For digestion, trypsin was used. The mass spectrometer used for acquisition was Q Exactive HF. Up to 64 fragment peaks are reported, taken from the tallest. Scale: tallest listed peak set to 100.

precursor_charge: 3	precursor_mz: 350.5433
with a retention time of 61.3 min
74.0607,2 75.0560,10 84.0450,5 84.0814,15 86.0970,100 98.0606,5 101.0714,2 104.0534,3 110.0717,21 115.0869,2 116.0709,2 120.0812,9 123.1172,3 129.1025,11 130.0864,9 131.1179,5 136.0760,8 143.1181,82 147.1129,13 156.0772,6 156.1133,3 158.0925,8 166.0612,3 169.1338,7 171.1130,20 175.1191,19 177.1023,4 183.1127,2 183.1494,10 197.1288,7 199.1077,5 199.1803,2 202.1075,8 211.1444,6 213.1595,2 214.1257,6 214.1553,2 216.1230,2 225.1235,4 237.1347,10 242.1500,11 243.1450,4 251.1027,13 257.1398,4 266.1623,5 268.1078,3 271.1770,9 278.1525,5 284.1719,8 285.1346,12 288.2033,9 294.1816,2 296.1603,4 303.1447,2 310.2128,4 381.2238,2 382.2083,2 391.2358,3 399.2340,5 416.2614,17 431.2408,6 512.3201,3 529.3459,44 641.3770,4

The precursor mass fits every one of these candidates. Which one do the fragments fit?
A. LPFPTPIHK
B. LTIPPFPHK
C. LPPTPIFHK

Answer: C, LPPTPIFHK. Totals of matched b and y ions: 4 for A, 4 for B and 7 for C.

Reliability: confident
Annotated peaks: 147.1129 [y1] | 74.0607 [y1^2] | 284.1719 [y2] | 431.2408 [y3] | 216.1230 [y3^2] | 641.3770 [y5] | 211.1444 [b2] | 129.1025 [y1-18] | 130.0864 [y1-17] | 266.1623 [y2-18] | 391.2358 [b4-18] | 183.1494 [a2] | 278.1525 [int PPT-18] | 296.1603 [int PPT] | 84.0814 [imm. K-17] | 86.0970 [imm. L/I] | 110.0717 [imm. H] | 120.0812 [imm. F]